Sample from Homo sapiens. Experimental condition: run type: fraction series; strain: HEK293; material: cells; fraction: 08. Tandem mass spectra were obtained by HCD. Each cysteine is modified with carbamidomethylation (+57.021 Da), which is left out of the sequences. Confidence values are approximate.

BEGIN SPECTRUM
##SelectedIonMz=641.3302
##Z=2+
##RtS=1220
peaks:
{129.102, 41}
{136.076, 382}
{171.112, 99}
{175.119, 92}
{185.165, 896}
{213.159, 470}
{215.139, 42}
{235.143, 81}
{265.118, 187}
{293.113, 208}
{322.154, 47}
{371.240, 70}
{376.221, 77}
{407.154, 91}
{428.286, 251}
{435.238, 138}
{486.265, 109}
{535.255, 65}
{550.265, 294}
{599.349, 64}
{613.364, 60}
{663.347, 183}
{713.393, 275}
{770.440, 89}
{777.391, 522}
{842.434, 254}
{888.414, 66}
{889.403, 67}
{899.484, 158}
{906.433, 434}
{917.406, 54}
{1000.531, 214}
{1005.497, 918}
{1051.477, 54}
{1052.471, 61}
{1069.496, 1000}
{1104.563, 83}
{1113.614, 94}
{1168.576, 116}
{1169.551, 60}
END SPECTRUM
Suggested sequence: IVYENLDIM[+15.9949]R
Assignment confidence: 99%
Competing matches: none in contention
Modified residues: oxidation on M9
Calculated monoisotopic mass: 1280.6435 Da
Share of listed intensity explained: 85%
Backbone bonds with an ion: 9 of 9
Source protein: Eukaryotic peptide chain release factor subunit 1 (ETF1, P62495)
Position in protein: 321-330
Observed mass: 1280.646 Da
Peaks accounted for:
1069.496	y8
1005.497	y8-CH4SO
185.165	a2
777.391	y6
213.159	b2
906.433	y7
136.076	imm. Y
550.265	y4
713.393	y6-CH4SO
842.434	y7-CH4SO
293.113	internal-YE
265.118	internal-YE-CO
663.347	y5
435.238	y3
1168.576	y9
486.265	y4-CH4SO
175.119	y1
407.154	internal-YEN
1104.563	y9-CH4SO
376.221	b3
371.240	y3-CH4SO
889.403	y7-NH3
535.255	y8++
599.349	y5-CH4SO
1052.471	y8-NH3
1051.477	y8-H2O
322.154	y2